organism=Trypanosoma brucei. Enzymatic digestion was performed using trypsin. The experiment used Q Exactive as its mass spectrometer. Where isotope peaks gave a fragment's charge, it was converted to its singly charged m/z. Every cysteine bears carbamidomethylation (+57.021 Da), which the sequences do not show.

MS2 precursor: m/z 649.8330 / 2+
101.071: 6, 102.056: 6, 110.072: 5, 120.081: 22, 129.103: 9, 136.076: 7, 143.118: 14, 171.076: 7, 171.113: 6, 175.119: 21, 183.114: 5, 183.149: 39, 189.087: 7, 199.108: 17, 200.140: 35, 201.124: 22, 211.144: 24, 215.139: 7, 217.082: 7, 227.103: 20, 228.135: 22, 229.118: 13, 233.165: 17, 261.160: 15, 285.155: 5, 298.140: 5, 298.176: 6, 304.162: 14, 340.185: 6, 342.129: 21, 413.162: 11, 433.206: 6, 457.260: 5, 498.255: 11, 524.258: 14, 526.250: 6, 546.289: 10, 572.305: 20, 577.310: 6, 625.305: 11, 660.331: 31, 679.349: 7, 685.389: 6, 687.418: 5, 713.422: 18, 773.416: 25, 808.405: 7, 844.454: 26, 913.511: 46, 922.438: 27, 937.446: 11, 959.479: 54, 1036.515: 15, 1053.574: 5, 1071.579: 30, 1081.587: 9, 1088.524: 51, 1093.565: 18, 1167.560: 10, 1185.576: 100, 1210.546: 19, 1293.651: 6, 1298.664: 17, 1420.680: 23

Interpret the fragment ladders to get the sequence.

Precursor: m/z 649.8330; charge: 2+; neutral mass: 1297.651 Da.

The y series is read from the C-terminus and starts from water plus a proton (19.018):
y1 175.119: +156.101 = R
y2 304.162: +129.043 = E
y3 433.206: +129.044 = E
y4 546.289: +113.083 = L/I
y5 660.331: +114.042 = N
y6 773.416: +113.085 = L/I
y7 844.454: +71.038 = A
y8 959.479: +115.025 = D
y9 1088.524: +129.045 = E
y10 1185.576: +97.052 = P
From the final y ion to the full peptide (MH+): 113.08 = L/I

b ladder as read from the N-terminus, with a proton (1.007) as the base:
b2 211.144: +210.137 = a gap consistent with L/I + P
b3 340.185: +129.041 = E
b(n) 526.250: +186.065 = a gap consistent with W, or A + D, or E + G

matched_peptide = LPEDALNLEER; calculated_mass = 1297.651 Da. Note that the steps do not separate L from I.

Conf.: confident, 99%
Peak assignments:
| m/z | ion |
|---|---|
| 1185.58 | y10 |
| 959.48 | y8 |
| 1088.52 | y9 |
| 183.15 | a2 |
| 660.33 | y5 |
| 844.45 | y7 |
| 773.42 | y6 |
| 211.14 | b2 |
| 342.13 | int. PED |
| 175.12 | y1 |
| 1298.66 | p |
| 304.16 | y2 |
| 498.26 | a5 |
| 1167.56 | y10-H2O |
| 546.29 | y4 |
| 526.25 | b5 |
| 433.21 | y3 |
| 102.06 | Imm-E |
| 340.19 | b3 |